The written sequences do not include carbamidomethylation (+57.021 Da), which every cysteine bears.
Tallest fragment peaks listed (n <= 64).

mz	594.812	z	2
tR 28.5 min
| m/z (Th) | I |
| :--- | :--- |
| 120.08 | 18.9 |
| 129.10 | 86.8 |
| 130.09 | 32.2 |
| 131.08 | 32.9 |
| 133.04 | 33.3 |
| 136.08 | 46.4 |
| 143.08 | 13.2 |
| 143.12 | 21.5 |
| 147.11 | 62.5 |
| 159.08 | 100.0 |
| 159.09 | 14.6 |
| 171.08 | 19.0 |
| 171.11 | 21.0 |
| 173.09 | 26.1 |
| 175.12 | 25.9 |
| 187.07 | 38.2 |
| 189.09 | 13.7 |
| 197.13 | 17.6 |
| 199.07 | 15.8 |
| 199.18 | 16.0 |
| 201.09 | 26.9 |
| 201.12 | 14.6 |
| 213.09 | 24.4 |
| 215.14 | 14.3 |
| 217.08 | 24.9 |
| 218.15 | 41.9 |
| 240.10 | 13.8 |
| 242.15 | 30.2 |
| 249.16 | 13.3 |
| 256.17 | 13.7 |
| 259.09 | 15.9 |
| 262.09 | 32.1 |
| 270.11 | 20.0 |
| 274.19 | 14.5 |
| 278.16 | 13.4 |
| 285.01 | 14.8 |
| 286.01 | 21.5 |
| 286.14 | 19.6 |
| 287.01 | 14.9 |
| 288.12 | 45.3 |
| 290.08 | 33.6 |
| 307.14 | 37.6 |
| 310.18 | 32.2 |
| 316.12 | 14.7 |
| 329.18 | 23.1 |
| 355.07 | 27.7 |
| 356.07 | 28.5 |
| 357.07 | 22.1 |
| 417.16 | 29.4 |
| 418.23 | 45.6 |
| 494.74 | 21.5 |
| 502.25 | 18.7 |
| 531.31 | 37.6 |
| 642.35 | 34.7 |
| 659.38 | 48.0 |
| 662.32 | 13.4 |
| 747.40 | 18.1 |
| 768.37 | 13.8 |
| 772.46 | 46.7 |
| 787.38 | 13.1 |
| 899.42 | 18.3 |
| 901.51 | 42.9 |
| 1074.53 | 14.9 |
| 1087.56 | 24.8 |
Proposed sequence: TGEEIQIAEAK
Estimated confidence: 99%
Mods: none
Chemical formula: C50H85N13O20
Neutral mass: 1187.609 Da
Peak annotations: {"129.10": "y1-H2O", "130.09": "y1-NH3", "131.08": "a2", "147.11": "y1", "159.08": "b2", "201.12": "y2-NH3", "218.15": "y2", "270.11": "b3-H2O", "288.12": "b3", "316.12": "internal GEE", "329.18": "y3-H2O", "417.16": "b4", "418.23": "y4", "531.31": "y5", "642.35": "y6-NH3", "659.38": "y6", "772.46": "y7", "901.51": "y8", "1087.56": "y10"}

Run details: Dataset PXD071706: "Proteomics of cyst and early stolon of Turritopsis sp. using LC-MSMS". The sample: organism: Turritopsis sp; material: early stolon; treatment: mechanical injury. Enzyme: trypsin. Tandem mass spectra were obtained on LTQ Orbitrap by means of HCD fragmentation.